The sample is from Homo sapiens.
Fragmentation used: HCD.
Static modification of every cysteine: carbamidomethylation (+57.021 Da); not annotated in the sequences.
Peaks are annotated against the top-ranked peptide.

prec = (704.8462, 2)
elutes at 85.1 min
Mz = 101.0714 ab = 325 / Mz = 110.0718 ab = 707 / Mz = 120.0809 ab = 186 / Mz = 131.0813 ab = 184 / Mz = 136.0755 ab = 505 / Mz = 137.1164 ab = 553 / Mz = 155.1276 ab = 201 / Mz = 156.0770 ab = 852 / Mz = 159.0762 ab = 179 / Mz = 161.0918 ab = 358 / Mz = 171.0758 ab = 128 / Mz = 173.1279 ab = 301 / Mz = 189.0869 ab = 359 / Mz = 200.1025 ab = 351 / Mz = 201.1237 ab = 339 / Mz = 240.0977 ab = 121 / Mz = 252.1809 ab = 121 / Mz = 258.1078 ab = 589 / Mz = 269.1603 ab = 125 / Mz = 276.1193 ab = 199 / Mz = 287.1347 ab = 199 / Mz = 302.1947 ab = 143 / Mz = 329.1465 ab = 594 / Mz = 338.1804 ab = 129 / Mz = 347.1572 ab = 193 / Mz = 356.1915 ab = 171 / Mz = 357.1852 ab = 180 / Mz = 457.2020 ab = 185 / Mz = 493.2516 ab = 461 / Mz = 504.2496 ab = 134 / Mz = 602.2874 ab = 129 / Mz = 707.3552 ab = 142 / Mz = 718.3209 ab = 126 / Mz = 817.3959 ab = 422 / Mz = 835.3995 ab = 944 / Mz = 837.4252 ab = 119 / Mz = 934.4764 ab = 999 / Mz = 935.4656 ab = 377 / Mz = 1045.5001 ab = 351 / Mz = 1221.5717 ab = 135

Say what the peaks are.
156.0770: y1, 269.1603: y2, 356.1915: y3, 493.2516: y4, 835.3995: y8, 934.4764: y9, 189.0869: b2, 276.1193: b3, 347.1572: b4, 338.1804: y3-H2O, 817.3959: y8-H2O, 1045.5001: y10-NH3, 602.2874: y12-NH3²⁺, 171.0758: b2-H2O, 258.1078: b3-H2O, 329.1465: b4-H2O, 457.2020: b5-H2O, 161.0918: a2, 131.0813: internal SA-CO, 159.0762: internal SA, 173.1279: internal SL-CO, 200.1025: internal AQ, 201.1237: internal SL, 287.1347: internal SAQ, 101.0714: imm(Q), 110.0718: imm(H)

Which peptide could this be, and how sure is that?
#1 TSSAQVEGGVHSLH, high

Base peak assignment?
m/z 934.4764, ion y9, the last 9 residues (VEGGVHSLH), charge 1+.

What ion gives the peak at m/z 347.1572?
The peak at m/z 347.1572 is assigned to b4, which represents the first 4 residues (TSSA), charge 1+.